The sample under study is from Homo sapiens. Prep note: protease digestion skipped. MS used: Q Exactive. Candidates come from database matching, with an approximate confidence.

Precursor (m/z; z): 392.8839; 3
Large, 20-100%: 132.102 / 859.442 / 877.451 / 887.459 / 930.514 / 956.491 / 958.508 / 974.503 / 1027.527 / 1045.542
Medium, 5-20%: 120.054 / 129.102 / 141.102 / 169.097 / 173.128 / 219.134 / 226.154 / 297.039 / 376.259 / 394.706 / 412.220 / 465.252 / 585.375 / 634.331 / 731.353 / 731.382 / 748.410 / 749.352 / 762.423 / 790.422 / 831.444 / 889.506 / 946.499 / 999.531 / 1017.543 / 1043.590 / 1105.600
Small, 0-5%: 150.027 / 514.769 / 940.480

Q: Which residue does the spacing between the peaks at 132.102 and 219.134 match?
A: A gap of 87.032 fits serine (S), residue mass 87.032.

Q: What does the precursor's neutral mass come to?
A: 1175.630 Da, calculated as (m/z − 1.00728) × 3.

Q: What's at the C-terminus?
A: L/I (leucine or isoleucine).

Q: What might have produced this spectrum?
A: APKDYRQVSL, very strong, 99%

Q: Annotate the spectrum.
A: {"y1+": 132.102, "a2+": 141.102, "b2+": 169.097, "y2+": 219.134, "internal PK": 226.154, "b4+": 412.220, "b6+": 731.382, "a7+": 831.444, "b7+": 859.442, "a8+": 930.514, "b8+": 958.508, "a9+": 1017.543, "b9-H2O+": 1027.527, "b9+": 1045.542, "y9+": 1105.600}